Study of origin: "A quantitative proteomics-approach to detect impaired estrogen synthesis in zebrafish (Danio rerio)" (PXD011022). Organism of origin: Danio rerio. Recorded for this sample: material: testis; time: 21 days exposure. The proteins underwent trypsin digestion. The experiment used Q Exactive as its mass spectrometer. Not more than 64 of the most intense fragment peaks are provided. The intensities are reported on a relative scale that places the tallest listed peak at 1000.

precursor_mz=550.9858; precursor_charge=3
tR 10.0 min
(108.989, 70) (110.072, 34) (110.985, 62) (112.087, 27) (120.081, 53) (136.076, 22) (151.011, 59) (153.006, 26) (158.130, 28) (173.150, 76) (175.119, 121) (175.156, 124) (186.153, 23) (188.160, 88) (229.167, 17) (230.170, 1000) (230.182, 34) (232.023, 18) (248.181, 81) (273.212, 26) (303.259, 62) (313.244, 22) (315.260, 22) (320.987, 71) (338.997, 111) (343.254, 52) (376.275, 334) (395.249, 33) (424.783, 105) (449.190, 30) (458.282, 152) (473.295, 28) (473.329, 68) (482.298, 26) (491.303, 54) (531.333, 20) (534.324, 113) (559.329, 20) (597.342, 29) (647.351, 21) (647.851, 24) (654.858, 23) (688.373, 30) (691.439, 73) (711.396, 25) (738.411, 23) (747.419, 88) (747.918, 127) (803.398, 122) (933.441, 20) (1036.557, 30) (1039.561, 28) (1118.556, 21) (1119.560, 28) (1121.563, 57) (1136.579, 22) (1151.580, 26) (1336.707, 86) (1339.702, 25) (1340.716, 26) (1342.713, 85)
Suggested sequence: (tmt)-LDTEDK(tmt)DK(tmt), 99%
Modifications: a TMT 6/10/11-plex tag on the N-terminus, a TMT 6/10/11-plex tag on K6 and a TMT 6/10/11-plex tag on K8; Monoisotopic mass: 1649.9445 Da; Precursor mass error: -5.4 ppm; Intensity explained: 46%; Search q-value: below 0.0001; Protein: Elongation factor 2b (eef2b, Q6P3J5); Residues: 323-330; Taxon: Danio rerio; Measured neutral mass: 1649.936 Da; Stretches of unproven order: none
Peak annotations:
cleaved tag: 230.170
a1: 315.260
b1: 343.254
y1: 376.275
y3 2+: 424.783
b2: 458.282
y2-H2O: 473.295
y4 2+: 482.298
y2: 491.303
a3: 531.333
b3: 559.329
y6 2+: 597.342
y7 2+: 654.858
b4: 688.373
b5: 803.398